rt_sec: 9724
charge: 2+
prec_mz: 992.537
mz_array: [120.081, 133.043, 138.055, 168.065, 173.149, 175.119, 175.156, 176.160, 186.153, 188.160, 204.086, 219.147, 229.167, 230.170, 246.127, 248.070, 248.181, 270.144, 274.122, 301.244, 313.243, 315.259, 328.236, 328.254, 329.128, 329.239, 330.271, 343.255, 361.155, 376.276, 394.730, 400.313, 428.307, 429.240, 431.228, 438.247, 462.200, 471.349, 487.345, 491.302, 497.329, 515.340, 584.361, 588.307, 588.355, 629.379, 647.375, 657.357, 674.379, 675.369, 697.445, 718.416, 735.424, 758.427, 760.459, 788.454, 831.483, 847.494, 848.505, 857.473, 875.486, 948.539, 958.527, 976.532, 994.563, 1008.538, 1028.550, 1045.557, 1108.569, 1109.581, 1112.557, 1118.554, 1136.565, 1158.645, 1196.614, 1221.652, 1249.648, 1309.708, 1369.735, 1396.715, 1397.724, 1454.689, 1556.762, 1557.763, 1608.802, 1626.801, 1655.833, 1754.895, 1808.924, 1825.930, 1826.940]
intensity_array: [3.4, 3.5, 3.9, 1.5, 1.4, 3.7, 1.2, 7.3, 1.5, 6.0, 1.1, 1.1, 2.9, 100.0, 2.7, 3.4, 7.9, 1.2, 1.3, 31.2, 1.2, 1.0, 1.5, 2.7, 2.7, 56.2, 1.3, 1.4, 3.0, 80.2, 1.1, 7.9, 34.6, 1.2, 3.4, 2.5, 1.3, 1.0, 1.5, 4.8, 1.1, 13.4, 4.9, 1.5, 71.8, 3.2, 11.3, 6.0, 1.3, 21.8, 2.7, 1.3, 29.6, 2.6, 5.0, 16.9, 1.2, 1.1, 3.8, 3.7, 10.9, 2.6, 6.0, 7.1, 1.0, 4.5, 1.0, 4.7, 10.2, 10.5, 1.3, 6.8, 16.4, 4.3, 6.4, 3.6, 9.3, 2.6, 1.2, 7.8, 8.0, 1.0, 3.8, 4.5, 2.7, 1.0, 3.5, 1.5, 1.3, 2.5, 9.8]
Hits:
1. (+229.16)-VVSC(+57.02)LSTC(+57.02)IFPDK(+229.16) | very strong
Chemical formula: C82[13C]8H148N18[15N]2O25S2; Explained intensity: 85%; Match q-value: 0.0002; Protein match: GDP-L-fucose synthase (GFUS, Q13630); Protein positions: 109-121; Protein's organism: Homo sapiens; Neutral mass: 1983.059 Da
Fragment annotation: 120.081 = imm F, 133.043 = imm C(cam), 230.170 = cleaved tag, 246.127 = int(C(+57.02)L-CO), 248.070 = int(SC(+57.02)), 274.122 = int(C(+57.02)L), 301.244 = a1, 329.239 = b1, 361.155 = int(SC(+57.02)L), 376.276 = y1, 400.313 = a2, 428.307 = b2, 462.200 = int(C(+57.02)LST), 487.345 = a3, 491.302 = y2, 497.329 = b3-H2O, 515.340 = b3, 588.355 = y3, 647.375 = a4, 657.357 = b4-H2O, 675.369 = b4, 735.424 = y4, 760.459 = a5, 788.454 = b5, 831.483 = y5-NH3, 847.494 = a6, 848.505 = y5, 857.473 = b6-H2O, 875.486 = b6, 948.539 = a7, 958.527 = b7-H2O, 976.532 = b7, 1008.538 = y6, 1108.569 = a8, 1109.581 = y7, 1118.554 = b8-H2O, 1136.565 = b8, 1196.614 = y8, 1221.652 = a9, 1249.648 = b9, 1309.708 = y9, 1396.715 = b10, 1397.724 = b10 iso1, 1556.762 = y11, 1557.763 = y11 iso1, 1608.802 = b12, 1655.833 = y12

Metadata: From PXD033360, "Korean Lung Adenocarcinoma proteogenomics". Material from Homo sapiens was analysed. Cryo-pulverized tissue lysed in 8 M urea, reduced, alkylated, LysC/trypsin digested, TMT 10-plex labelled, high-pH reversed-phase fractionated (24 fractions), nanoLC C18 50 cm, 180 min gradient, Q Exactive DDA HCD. The sample: material: lung tissue; clinical group: never-smoker lung adenocarcinoma without EGFR or ALK alteration; extract: tryptic peptides, high-pH reversed-phase fraction, global proteome; fraction: 19. enzyme=trypsin. The measurements used Q Exactive as the mass spectrometer and HCD for fragmentation.